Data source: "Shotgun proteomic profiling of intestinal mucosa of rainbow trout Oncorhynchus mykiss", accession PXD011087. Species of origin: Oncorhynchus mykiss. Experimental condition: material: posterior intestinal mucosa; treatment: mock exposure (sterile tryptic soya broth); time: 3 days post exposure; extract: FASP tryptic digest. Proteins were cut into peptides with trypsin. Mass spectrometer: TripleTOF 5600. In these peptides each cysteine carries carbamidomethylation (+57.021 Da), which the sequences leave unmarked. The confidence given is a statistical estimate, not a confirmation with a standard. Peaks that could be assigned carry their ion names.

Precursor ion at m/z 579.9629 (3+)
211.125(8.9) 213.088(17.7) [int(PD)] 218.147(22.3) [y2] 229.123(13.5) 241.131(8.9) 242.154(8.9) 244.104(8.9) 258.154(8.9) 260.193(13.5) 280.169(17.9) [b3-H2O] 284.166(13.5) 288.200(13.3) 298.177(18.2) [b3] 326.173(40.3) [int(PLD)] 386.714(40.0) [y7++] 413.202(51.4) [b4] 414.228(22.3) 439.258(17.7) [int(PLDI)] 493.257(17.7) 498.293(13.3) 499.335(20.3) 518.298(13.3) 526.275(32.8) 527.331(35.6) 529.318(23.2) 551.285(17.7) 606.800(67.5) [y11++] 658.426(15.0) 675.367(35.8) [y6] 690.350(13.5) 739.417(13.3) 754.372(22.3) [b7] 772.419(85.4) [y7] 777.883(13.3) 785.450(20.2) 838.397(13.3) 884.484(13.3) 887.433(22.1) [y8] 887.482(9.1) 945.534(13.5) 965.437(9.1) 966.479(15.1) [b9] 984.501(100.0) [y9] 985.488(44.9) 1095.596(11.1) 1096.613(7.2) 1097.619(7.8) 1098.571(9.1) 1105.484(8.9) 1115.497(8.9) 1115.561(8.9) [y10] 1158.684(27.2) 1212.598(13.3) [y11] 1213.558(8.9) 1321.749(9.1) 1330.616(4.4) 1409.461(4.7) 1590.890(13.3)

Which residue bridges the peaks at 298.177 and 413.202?
The difference is 115.025, which corresponds to aspartate (D), residue mass 115.027.

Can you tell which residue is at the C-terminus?
Lysine (K).

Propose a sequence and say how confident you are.
1. SPLDIPMPDPAKEEAK [confident, 99%]

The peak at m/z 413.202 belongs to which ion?
The peak at m/z 413.202 comes from b4, that is, the first 4 residues (SPLD), charge 1+.